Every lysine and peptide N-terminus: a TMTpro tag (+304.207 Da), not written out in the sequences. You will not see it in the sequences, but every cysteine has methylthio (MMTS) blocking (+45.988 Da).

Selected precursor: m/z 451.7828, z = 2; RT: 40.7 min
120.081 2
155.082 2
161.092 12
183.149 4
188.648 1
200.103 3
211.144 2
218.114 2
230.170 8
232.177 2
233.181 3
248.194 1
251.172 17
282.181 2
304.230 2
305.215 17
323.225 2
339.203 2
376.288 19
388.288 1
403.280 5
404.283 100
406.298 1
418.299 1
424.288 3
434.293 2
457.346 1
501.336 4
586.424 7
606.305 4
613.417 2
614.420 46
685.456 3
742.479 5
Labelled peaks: 161.092 (y2 +AA), 218.114 (y3 +G), 404.283 (b1 +V), 501.336 (b2 +P), 614.420 (b3 +L), 685.456 (b4 +A), 742.479 (b5 +G), 200.103 (y3-H2O), 376.288 (a1), 586.424 (a3), 183.149 (internal PL-CO), 211.144 (internal PL), 282.181 (internal PLA), 339.203 (internal PLAG), 305.215 (tag ion)
Plausible peptides:
1. VPLAGAA [0.95]
Modified residues: only the fixed ones
Elemental formula: C35[13C]7H72N8[15N]2O11
Monoisotopic mass: 901.5558 Da
Precursor mass error: -5.2 ppm
Share of listed intensity explained: 79%
Bond coverage: 5 of 6
Order taken from the database: none

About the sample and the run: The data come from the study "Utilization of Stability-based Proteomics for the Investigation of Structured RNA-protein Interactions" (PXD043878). Sample source (organism): Homo sapiens. Enzyme: trypsin. Instrument used: Orbitrap Exploris 480. Fragmentation used: HCD.